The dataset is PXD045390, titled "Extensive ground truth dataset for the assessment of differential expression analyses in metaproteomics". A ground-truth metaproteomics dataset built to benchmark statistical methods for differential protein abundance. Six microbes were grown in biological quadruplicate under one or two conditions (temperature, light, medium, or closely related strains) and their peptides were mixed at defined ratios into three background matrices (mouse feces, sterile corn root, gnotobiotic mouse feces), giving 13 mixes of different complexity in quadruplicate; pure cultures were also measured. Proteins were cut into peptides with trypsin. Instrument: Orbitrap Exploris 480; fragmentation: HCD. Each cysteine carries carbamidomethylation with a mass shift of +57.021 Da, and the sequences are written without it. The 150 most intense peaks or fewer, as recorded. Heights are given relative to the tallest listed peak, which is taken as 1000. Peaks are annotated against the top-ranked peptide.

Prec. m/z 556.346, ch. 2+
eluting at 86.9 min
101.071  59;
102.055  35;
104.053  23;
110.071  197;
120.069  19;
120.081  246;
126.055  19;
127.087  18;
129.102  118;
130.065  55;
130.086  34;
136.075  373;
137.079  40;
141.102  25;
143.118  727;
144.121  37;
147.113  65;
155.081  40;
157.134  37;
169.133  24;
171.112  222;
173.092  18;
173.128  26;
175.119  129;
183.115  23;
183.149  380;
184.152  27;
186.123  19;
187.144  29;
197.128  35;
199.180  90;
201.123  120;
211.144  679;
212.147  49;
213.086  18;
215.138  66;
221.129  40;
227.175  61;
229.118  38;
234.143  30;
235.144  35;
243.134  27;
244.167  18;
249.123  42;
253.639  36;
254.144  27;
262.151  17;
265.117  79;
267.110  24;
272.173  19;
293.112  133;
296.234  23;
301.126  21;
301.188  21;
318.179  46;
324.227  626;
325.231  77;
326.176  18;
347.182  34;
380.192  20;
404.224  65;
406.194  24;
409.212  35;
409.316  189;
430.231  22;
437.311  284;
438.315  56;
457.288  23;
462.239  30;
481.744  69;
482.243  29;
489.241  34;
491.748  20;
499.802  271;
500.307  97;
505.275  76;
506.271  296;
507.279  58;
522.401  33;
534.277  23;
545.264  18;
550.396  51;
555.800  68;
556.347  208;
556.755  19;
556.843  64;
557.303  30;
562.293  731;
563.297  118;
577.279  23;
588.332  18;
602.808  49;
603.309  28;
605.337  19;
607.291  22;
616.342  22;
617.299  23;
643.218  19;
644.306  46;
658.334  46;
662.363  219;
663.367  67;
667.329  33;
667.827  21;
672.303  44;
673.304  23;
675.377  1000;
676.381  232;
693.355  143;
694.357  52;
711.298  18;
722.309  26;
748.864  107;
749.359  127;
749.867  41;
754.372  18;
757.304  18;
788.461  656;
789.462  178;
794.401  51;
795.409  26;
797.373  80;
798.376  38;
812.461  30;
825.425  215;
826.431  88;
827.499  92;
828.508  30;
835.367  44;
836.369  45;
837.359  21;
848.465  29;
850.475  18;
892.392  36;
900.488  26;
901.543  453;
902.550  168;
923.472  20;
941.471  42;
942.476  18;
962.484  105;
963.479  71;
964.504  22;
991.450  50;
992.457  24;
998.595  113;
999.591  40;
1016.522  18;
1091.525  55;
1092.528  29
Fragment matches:
- 175.119: y1
- 404.224: y4
- 505.275: y5
- 562.293: y6
- 675.377: y7
- 788.461: y8
- 901.543: y9
- 998.595: y10
- 499.802: y10++
- 211.144: b2
- 324.227: b3
- 437.311: b4
- 550.396: b5
- 545.264: y6-NH3
- 183.149: a2
- 296.234: a3
- 409.316: a4
- 522.401: a5
- 556.347: precursor++
- 143.118: internal IG-CO
- 155.081: internal AT-H2O
- 171.112: internal IG
- 173.092: internal AT
- 199.180: internal LI-CO
- 227.175: internal LI
- 144.121: internal IG-CO isotope
- 184.152: a2 isotope
- 212.147: b2 isotope
- 325.231: b3 isotope
- 438.315: b4 isotope
- 500.307: y10++ isotope
- 556.843: precursor++ isotope
- 563.297: y6 isotope
- 676.381: y7 isotope
- 789.462: y8 isotope
- 902.550: y9 isotope
- 999.591: y10 isotope
Best match: LPLIIGTGATR
Estimated confidence: 0.99
Chemical formula: C50H90N14O14
Calculated monoisotopic mass: 1110.6761 Da
Bond coverage: 8 of 10
Precursor neutral mass: 1110.677 Da
Stretches of unproven order: G8-T10